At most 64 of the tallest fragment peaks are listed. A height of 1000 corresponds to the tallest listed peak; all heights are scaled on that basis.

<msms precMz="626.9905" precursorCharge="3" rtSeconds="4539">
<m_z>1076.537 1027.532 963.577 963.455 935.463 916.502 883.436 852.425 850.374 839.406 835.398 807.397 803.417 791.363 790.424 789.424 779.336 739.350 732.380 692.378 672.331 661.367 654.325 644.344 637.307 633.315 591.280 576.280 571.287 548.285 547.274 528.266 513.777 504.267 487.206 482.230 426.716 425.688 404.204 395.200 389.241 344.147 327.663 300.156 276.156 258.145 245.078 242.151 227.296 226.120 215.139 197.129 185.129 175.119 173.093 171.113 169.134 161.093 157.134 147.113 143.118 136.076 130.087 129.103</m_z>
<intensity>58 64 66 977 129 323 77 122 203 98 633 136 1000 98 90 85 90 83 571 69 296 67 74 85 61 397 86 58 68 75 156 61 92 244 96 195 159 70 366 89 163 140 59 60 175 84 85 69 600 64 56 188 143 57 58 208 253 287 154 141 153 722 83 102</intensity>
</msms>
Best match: LADRDTYQIAVEDLEK (confidence 90%)
Mods: none
Molecular formula: C81H131N21O30
Calculated monoisotopic mass: 1877.9371 Da
Precursor error: +6.7 ppm
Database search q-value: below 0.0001
Precursor neutral mass: 1877.950 Da
Residues the ladder does not order: R4-D5
Assignments: y1-H2O = 129.103; y1-NH3 = 130.087; immonium Y = 136.076; int. AV-CO = 143.118; y1 = 147.113; a2 = 157.134; int. AV = 171.113; b2 = 185.129; int. QI = 242.151; int. ED = 245.078; y2-H2O = 258.145; y2 = 276.156; b3 = 300.156; b6-H2O++ = 327.663; int. VED = 344.147; y3 = 389.241; b8++ = 482.230; int. EDLE = 487.206; y4 = 504.267; y9-H2O++ = 513.777; b5 = 571.287; y5 = 633.315; b6-H2O = 654.325; b6 = 672.331; y6 = 732.380; y7 = 803.417; a7 = 807.397; b7 = 835.398; y14-NH3++ = 839.406; y15++ = 883.436; y8 = 916.502; a8 = 935.463; b8 = 963.455; y9-NH3 = 1027.532; b9 = 1076.537

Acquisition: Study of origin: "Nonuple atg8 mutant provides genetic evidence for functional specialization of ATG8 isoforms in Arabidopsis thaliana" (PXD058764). Taxon: Arabidopsis thaliana. The study tests whether the nine ATG8 isoforms of Arabidopsis thaliana have specialised functions, using a nonuple atg8 mutant complemented with single isoforms. Proximity labelling proteomics (TurboID fused to ATG8A or ATG8H, with TurboID alone as control) in seedlings under nitrogen starvation or control medium identifies isoform-specific interactors. The sample: strain: Col-0; material: seedlings, 7-day-old; extract: streptavidin pull-down of biotinylated proteins, on-bead trypsin digest. Cleavage enzyme: trypsin. For these measurements the instrument was Orbitrap Exploris 480 and fragmentation was done by HCD.